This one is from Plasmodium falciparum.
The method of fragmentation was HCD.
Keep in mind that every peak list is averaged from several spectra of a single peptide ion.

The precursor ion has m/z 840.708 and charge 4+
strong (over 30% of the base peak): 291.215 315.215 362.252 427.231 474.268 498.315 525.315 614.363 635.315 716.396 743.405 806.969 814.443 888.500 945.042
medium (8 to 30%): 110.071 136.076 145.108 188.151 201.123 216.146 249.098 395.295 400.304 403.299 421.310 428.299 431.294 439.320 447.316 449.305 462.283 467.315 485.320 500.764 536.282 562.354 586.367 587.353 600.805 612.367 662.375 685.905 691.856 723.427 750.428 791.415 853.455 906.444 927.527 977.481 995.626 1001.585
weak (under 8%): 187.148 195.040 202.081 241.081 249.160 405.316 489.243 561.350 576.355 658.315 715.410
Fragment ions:
- y2 +K(+144.10)R, 447.316
- y3 +E, 576.355
- y4 +F, 723.427
- y5 +K(+144.10), 995.626
- y5++, 498.315
- y7++ +LD, 612.367
- y8++ +F, 685.905
- y9++ +E, 750.428
- y10++ +L, 806.969
- y11++ +Y, 888.500
- y12++ +L, 945.042
- y13++ +I, 1001.585
- b1 +(+144.10)-A, 216.146
- b2 +V, 315.215
- b3 +I, 428.299
- b4 +G, 485.320
- b5 +E, 614.363
- b6 +E, 743.405
- b7 +A, 814.443
- b8 +L, 927.527
- a1, 188.151
- a3, 400.304
- a5, 586.367
- a6, 715.410
- internal LS, 201.123
- internal SN, 202.081
- immonium Y, 136.076
- intact tag, 145.108
Call: (+144.10)-AVIGEEALSNDDILYLEFLDK(+144.10)FEK(+144.10)R - confident, 99%
Calculated monoisotopic mass: 3358.8026 Da | Order taken from the database: S9-D12, L19-D20, K24-R25